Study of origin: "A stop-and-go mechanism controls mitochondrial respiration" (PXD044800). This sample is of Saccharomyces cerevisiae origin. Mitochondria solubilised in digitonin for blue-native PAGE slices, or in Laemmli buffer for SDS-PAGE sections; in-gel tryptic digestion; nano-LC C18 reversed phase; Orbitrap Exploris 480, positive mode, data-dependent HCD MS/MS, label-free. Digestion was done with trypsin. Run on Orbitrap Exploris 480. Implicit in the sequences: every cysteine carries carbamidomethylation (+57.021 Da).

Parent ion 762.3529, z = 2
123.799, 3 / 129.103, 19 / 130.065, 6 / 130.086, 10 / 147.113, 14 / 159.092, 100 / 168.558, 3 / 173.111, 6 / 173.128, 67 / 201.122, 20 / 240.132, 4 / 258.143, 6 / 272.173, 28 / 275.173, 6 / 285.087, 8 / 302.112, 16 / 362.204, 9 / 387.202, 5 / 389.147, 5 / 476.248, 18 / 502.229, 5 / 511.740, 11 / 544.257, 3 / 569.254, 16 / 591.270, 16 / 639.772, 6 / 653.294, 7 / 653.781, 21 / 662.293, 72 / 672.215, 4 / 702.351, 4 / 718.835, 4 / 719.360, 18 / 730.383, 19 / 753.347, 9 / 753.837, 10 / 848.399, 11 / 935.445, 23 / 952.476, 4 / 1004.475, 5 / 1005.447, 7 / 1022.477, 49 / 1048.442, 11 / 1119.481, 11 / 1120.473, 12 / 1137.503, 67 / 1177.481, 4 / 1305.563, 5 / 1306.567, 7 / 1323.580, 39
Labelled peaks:
159.092,immonium W
662.293,y11^2
1137.503,y10
173.128,a2
1022.477,y9
1323.580,y11
935.445,y8
653.781,y11-NH3^2
201.122,b2
129.103,y1-H2O
476.248,y4
719.360,y6
591.270,y5
302.112,internal WD
569.254,y10^2
147.113,y1
1120.473,y10-NH3
848.399,y7
511.740,y9^2
1119.481,y10-H2O
1048.442,b9
753.837,parent-NH3^2
130.086,y1-NH3
362.204,y3
753.347,parent-H2O^2
1005.447,y9-NH3
1306.567,y11-NH3
653.294,y11-H2O^2
258.143,y2-NH3
275.173,y2
387.202,b3
1305.563,y11-H2O
502.229,b4
1004.475,y9-H2O
389.147,internal WDS
718.835,y12^2
702.351,y6-NH3
Putative peptide: SLWDSSEKDNSQK
Estimated probability: 0.99
Mods: none
Formula: C63H98N18O26
Monoisotopic mass: 1522.6900 Da
Precursor mass error: +0.8 ppm
Intensity explained: 88%
Protein: Succinate dehydrogenase [ubiquinone] cytochrome b small subunit, mitochondrial (SDH4, P37298)
Location: 164-176
Organism: Saccharomyces cerevisiae